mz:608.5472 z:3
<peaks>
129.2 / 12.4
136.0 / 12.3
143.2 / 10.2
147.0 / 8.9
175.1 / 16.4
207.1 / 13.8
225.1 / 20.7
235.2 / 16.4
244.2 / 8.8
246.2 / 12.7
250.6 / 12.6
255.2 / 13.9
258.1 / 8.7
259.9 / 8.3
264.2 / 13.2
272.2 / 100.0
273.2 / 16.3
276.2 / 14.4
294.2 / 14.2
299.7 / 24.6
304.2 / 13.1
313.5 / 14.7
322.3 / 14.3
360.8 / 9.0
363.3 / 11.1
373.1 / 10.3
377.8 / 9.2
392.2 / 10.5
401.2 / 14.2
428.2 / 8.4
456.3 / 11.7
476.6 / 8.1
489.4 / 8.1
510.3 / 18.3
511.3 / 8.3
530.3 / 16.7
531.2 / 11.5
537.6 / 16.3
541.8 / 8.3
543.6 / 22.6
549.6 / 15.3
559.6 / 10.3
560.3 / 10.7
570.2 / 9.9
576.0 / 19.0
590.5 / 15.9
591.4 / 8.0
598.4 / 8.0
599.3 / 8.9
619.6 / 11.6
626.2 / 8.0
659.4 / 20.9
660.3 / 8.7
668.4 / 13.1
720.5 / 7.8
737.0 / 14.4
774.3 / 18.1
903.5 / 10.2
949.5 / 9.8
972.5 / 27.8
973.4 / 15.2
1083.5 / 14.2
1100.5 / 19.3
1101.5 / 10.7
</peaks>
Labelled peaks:
175.1  y1 +R
272.2  y2 +P
401.2  y3 +E
530.3  y4 +E
659.4  y5 +E
774.3  y6 +D
903.5  y7 +E
668.4  y10(2+) +HQS(ph)
225.1  b2 +HS
392.2  b3 +S(ph)
626.2  b5 +PH
377.8  b6(2+) +Q
255.2  y2-NH3
972.5  y8-H3PO4
1100.5  y9-H3PO4
207.1  b2-H2O
294.2  b3-H3PO4
576.0  prec-H3PO4(3+)
660.3  y5 isotope
973.4  y8-H3PO4 isotope
1101.5  y9-H3PO4 isotope
Top hit: HSS(ph)PHQS(ph)EDEEEPR
ID confidence: very likely
Competing matches: HS(ph)SPHQS(ph)EDEEEPR - long shot
The peaks do not settle the modification site.
Calculated mass: 1822.6197 Da
Precursor error: +0.1 ppm
Observed mass: 1822.620 Da

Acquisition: The specimen is from Mus musculus. Mass spectrometer used: Orbitrap Fusion Lumos. Fragments were measured at unit resolution, so match them within 0.5 m/z.